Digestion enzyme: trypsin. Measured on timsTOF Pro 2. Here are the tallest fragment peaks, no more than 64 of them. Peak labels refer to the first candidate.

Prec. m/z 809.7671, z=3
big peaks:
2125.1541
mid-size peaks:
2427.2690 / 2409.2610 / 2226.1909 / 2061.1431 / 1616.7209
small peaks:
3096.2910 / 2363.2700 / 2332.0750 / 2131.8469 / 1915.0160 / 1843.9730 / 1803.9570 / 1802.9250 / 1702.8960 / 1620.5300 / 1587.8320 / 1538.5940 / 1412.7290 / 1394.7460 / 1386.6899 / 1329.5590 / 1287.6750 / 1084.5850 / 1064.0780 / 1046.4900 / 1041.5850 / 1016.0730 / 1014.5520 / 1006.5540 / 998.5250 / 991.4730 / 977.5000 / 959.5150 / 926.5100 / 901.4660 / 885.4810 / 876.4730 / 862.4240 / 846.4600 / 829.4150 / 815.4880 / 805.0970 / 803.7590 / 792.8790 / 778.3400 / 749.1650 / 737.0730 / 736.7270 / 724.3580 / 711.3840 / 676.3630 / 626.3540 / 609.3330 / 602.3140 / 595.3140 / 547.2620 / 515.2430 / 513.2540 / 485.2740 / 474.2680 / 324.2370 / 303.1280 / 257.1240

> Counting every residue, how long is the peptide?
It has 22 residues.

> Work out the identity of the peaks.
815.49 (y_7), 1041.59 (y_9 +PE), 1287.68 (y_11 +VM(+15.99)), 1587.83 (y_14 +GKD), 901.47 (y_16^2+ +VD), 1915.02 (y_17 +L), 1014.55 (y_18^2+ +I), 2125.15 (y_19 +P), 2226.19 (y_20 +T), 303.13 (b_3 +SNT), 626.35 (b_6 +PIL), 1386.69 (b_13), 977.50 (b_18^2+), 2061.14 (y_19-CH4SO), 609.33 (b_6-NH3), 803.76 (precursor-H2O^3+), 2427.27 (precursor)

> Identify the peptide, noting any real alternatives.
SNTPILVDGKDVM(+15.99)PEVNKVLDK - 99%